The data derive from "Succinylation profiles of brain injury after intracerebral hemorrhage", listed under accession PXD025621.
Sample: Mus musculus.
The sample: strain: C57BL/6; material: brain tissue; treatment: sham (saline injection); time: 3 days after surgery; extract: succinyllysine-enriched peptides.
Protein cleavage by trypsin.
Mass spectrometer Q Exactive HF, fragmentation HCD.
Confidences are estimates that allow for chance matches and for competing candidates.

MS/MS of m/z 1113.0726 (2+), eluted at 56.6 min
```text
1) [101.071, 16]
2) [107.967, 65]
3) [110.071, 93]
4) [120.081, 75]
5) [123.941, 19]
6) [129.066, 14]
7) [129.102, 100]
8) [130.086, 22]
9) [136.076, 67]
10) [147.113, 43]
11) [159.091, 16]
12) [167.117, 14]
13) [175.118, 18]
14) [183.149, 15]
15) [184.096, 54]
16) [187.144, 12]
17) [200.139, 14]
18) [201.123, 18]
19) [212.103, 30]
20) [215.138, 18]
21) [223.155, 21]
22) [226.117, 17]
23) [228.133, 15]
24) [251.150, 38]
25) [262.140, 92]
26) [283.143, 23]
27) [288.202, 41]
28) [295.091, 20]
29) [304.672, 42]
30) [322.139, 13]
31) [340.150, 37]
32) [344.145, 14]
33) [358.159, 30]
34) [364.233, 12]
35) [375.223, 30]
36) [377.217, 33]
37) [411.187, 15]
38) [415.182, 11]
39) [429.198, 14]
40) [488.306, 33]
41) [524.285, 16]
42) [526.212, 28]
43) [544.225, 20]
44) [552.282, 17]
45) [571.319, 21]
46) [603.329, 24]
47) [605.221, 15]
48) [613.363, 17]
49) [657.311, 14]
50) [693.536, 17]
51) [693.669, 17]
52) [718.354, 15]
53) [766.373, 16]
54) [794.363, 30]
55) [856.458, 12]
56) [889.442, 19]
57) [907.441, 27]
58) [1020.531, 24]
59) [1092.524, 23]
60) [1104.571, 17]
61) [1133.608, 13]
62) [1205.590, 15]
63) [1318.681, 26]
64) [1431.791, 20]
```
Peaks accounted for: 147.113: y1; 262.140: y2; 375.223: y3; 488.306: y4; 603.329: y5; 718.354: y6; 1092.524: y9; 1205.590: y10; 1318.681: y11; 1431.791: y12; 358.159: b2; 429.198: b3; 544.225: b4; 657.311: b5; 794.363: b6; 907.441: b7; 1020.531: b8; 1133.608: b9; 129.102: y1-H2O; 130.086: y1-NH3; 340.150: b2-H2O; 411.187: b3-H2O; 526.212: b4-H2O; 889.442: b7-H2O; 766.373: a6; 1104.571: p-NH3++; 187.144: int(TI-CO); 215.138: int(TI); 223.155: int(IH-CO); 251.150: int(IH); 344.145: int(IDD); 364.233: int(IHL); 415.182: int(K[+100.0160]AD); 110.071: imm. H
Peptide call: EK[+100.0160]ADIHLLIC[+57.0215]TIDDLIDK, 99%
PTMs: succinylation on K2 and carbamidomethylation on C10; Molecular formula: C97H161N23O34S; Precursor error: +0.4 ppm; Matched intensity: 55%; Backbone bonds with an ion: 14 of 17; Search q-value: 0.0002; Protein match: Palmitoyl-protein thioesterase ABHD10, mitochondrial (Abhd10, Q6PE15); Precursor neutral mass: 2224.131 Da; Stretches of unproven order: E1-K2, C10-I12